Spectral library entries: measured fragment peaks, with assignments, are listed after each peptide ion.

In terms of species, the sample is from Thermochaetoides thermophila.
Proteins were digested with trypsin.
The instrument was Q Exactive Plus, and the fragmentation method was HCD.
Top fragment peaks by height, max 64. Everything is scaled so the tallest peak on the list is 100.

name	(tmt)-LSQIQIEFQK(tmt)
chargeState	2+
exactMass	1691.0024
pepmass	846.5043
173.15: 7
173.47: 39
186.15: 3
188.16: 4
216.10: 5 [internal SQ]
229.17: 4
230.17: 100 [whole tag]
242.15: 4 [internal QI]
248.18: 10
315.26: 26 [a1]
343.25: 40 [b1]
376.27: 40 [y1]
397.22: 4
400.25: 3
400.27: 4
402.29: 4 [a2]
430.28: 24 [b2]
447.31: 7
504.33: 26 [y2]
507.78: 3
530.35: 14 [a3]
540.33: 6 [b3-18]
558.34: 53 [b3]
560.40: 4
589.39: 3
615.35: 5
643.43: 14 [a4]
651.40: 46 [y3]
671.43: 45 [b4]
714.42: 5
762.44: 4 [y4-18]
771.49: 11 [a5]
780.44: 47 [y4]
798.48: 4
799.49: 63 [b5]
823.50: 4
824.00: 6
824.81: 4
837.50: 19 [precursor-18^2]
838.00: 43 [precursor-17^2]
884.58: 5 [a6]
893.53: 36 [y5]
902.51: 4
912.57: 35 [b6]
1003.57: 5 [y6-18]
1004.56: 14 [y6-17]
1021.58: 48 [y6]
1041.61: 45 [b7]
1134.67: 28 [y7]
1188.68: 14 [b8]
1205.70: 4
1262.72: 10 [y8]
1288.75: 6 [a9]
1316.74: 16 [b9]
1334.75: 5
1349.76: 40 [y9]
1462.85: 12
1517.85: 6
1519.87: 7
1533.88: 10
1534.88: 43
1535.88: 49
1536.89: 63
1537.89: 72
Certainty: 99%

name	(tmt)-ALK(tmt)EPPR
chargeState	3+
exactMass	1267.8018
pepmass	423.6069
112.09: 4 [Imm-R-17]
158.09: 3 [y1-17]
173.15: 2
175.12: 30 [y1]
186.15: 3
212.14: 6
213.12: 2
230.17: 25 [whole tag]
255.14: 12 [y2-17]
272.17: 4 [y2]
273.21: 4 [a1]
301.21: 12 [b1]
309.19: 5
330.27: 3
351.21: 4 [y3-18]
352.20: 17 [y3-17]
369.22: 69 [y3]
372.28: 6
376.27: 4
385.77: 2
386.28: 34 [b3^2]
414.29: 8 [b2]
428.27: 3 [y5^2]
431.32: 4
436.30: 3
436.80: 36
441.79: 3 [b4-18^2]
450.30: 7
450.80: 100 [b4^2]
484.81: 6 [y6^2]
487.31: 3
498.27: 3 [y4]
499.32: 13 [b5^2]
508.33: 3
520.33: 13
528.33: 4
542.39: 2
547.33: 4
547.83: 4
548.84: 9
555.84: 15
556.34: 52
557.35: 65
557.85: 85
571.85: 4
600.39: 4 [internal LK(tmt)E]
614.42: 4
616.43: 4
617.43: 5
671.43: 3
715.47: 3
717.48: 4
718.48: 6
742.46: 4
743.46: 11
745.47: 12
746.47: 19
885.53: 2
941.55: 2
942.55: 3
952.56: 4
954.55: 10
958.58: 13
960.57: 17
Certainty: 99%

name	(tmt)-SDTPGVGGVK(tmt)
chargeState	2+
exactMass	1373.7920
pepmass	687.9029
110.07: 8
149.53: 4
149.53: 4
149.54: 7
149.55: 13
149.55: 22
149.56: 23
149.57: 13
149.57: 8
149.58: 4
173.15: 4
173.46: 6
173.47: 8
175.12: 5
230.17: 59 [whole tag]
248.18: 22
317.20: 13 [b1]
376.27: 41 [y1]
431.22: 4
432.23: 100 [b2]
475.34: 8 [y2]
489.25: 5
505.28: 17 [a3]
515.27: 5 [b3-18]
530.35: 7
532.36: 12 [y3]
533.28: 57 [b3]
588.83: 9
589.38: 46 [y4]
634.85: 5
656.38: 7
656.88: 8
665.40: 5
665.89: 33
666.91: 26
678.40: 4
678.90: 31 [precursor-18^2]
685.40: 5
745.48: 14 [y6]
758.42: 13 [a6]
786.42: 18 [b6]
788.46: 4
793.48: 10
841.52: 5
842.53: 96 [y7]
843.44: 9 [b7]
899.55: 6
900.46: 12 [b8]
906.56: 11
925.57: 4 [y8-18]
943.58: 58 [y8]
971.54: 6 [a9]
999.53: 20 [b9]
1017.54: 7
1058.60: 14 [y9]
1127.62: 4
1145.63: 19
1199.65: 4
1201.67: 5
1202.67: 11
1216.68: 19
1217.67: 57
1219.68: 62
1220.68: 86
Certainty: 99%

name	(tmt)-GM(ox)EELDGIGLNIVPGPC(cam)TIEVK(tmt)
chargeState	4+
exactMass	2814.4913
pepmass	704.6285
120.08: 8
143.12: 10 [internal GI-28]
155.08: 7 [internal PG]
159.09: 7
171.11: 7 [internal GI]
173.46: 12
183.11: 5
200.14: 10 [internal LN-28]
228.13: 18 [internal LN]
230.17: 13 [whole tag]
240.13: 5
248.18: 8
258.09: 6 [internal PC(cam)]
285.15: 18 [internal GLN]
341.13: 5
346.66: 7
376.27: 63 [y1]
384.17: 6
398.24: 12 [internal IGLN]
404.19: 10
412.16: 12 [internal PGPC(cam)]
452.29: 5
475.34: 58 [y2]
489.23: 9
495.20: 16
513.21: 6 [internal PGPC(cam)T]
522.76: 8
538.30: 15 [y7^2]
545.77: 7
560.83: 7
563.27: 9 [b3]
574.28: 13
586.37: 17 [y3-18]
604.39: 100 [y3]
606.34: 5 [y9-18^2]
608.28: 10
615.34: 70 [y9^2]
626.29: 5 [internal PGPC(cam)TI]
648.39: 5
664.88: 16 [y10^2]
692.31: 32 [b4]
699.46: 12 [y4-18]
717.47: 29 [y4]
744.38: 19
755.34: 9
762.43: 5
805.40: 16 [b5]
818.52: 25 [y5]
854.41: 6
856.42: 10 [b6-64]
913.45: 14 [b7-64]
920.42: 24 [b6]
977.44: 86 [b7]
978.54: 6 [y6]
1026.53: 6 [b8-64]
1062.53: 5 [a8]
1075.61: 5 [y7]
1083.55: 8 [b9-64]
1090.53: 30 [b8]
1132.62: 6 [y8]
1147.55: 38 [b9]
1229.67: 30 [y9]
1260.63: 6 [b10]
1374.67: 7 [b11]
Certainty: 99%